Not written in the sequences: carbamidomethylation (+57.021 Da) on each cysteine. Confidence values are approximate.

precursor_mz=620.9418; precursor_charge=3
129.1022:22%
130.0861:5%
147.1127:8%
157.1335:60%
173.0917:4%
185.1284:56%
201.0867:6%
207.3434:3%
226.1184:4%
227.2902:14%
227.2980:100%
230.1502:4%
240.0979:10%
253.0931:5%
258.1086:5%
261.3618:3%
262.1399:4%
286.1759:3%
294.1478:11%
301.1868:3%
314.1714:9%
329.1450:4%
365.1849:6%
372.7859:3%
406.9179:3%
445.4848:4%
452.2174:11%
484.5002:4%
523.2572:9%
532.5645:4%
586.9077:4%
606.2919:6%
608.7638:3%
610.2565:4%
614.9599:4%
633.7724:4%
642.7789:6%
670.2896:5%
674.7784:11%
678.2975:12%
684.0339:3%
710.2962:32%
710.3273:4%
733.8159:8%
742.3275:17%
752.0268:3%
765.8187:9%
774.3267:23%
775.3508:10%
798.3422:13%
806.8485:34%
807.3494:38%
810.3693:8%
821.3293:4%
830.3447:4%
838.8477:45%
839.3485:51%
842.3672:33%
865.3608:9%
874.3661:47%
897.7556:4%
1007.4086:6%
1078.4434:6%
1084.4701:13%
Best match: LAEQAERYDDM[Oxidation]ASAM[Oxidation]K (confidence 0.99)
Formula: C75H121N21O30S2
Precursor mass error: +0.3 ppm
Intensity explained: 71%
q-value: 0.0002
Protein match: 14-3-3 protein eta (YWHAH, Q04917)
Location: 13-28
Neutral mass: 1859.804 Da
Order not shown by the fragments: R7-D10
Ion assignments: {"y1": 147.1127, "y2": 294.1478, "y3": 365.1849, "y4": 452.2174, "y5": 523.2572, "y6": 670.2896, "y10^2+": 610.2565, "y11^2+": 674.7784, "y12^2+": 710.2962, "y13^2+": 774.3267, "y14^2+": 838.8477, "y15^2+": 874.3661, "b2": 185.1284, "b3": 314.1714, "y1-H2O": 129.1022, "y1-NH3": 130.0861, "y2-CH4SO": 230.1502, "y3-CH4SO": 301.1868, "y6-CH4SO": 606.2919, "y11-CH4SO^2+": 642.7789, "y12-CH4SO^2+": 678.2975, "y13-CH4SO^2+": 742.3275, "y13-NH3^2+": 765.8187, "y14-CH4SO^2+": 806.8485, "y15-CH4SO^2+": 842.3672, "y15-H2O^2+": 865.3608, "a2": 157.1335, "a3": 286.1759, "int AE-CO": 173.0917, "int AE": 201.0867, "int EQ-H2O": 240.0979, "int EQ": 258.1086, "int AEQ": 329.1450, "y14-CH4SO^2+ isotope": 807.3494, "y14^2+ isotope": 839.3485}

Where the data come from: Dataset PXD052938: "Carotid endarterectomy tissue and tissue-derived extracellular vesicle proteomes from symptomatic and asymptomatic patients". The sample is from Homo sapiens. Proteins were subjected to digestion with trypsin. Fragmentation was carried out by HCD, with Orbitrap Exploris 480 as the instrument.